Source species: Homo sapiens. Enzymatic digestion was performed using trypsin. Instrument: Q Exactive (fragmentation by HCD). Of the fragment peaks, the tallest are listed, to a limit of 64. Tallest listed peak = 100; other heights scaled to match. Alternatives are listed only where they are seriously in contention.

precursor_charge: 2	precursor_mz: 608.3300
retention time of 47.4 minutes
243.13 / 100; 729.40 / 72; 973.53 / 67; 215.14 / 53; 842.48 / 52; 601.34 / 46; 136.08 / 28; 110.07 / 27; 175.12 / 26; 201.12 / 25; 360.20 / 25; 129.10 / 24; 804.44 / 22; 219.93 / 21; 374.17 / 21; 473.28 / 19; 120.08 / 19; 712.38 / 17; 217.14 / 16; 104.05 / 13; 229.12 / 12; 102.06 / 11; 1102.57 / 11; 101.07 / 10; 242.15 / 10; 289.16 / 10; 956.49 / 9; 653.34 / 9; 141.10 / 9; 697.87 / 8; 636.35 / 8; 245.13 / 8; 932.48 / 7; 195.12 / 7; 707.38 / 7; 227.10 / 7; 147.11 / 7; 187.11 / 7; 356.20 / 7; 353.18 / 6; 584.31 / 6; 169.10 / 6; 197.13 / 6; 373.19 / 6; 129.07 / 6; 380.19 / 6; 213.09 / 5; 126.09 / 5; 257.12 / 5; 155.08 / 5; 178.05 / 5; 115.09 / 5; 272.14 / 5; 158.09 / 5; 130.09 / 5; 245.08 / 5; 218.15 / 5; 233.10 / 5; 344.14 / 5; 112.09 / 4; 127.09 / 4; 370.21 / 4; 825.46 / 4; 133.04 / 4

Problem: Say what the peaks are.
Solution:
m/z 175.12: y1+
m/z 289.16: y2+
m/z 360.20: y3+
m/z 473.28: y4+
m/z 601.34: y5+
m/z 729.40: y6+
m/z 842.48: y7+
m/z 973.53: y8+
m/z 1102.57: y9+
m/z 243.13: b2+
m/z 374.17: b3+
m/z 158.09: y1-NH3+
m/z 272.14: y2-NH3+
m/z 584.31: y5-NH3+
m/z 712.38: y6-NH3+
m/z 825.46: y7-NH3+
m/z 956.49: y8-NH3+
m/z 215.14: a2+
m/z 217.14: int ML-CO
m/z 242.15: int LQ
m/z 245.13: int ML
m/z 257.12: int QQ
m/z 370.21: int LQQ
m/z 373.19: int MLQ
m/z 101.07: imm(Q)
m/z 102.06: imm(E)
m/z 104.05: imm(M)
m/z 112.09: imm(R-NH3)

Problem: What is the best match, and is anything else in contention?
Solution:
* LEMLQQIANR (99%)

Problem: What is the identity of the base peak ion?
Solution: Ion: b2+. m/z: 243.13. Corresponds to the first 2 residues (LE), charge 1+.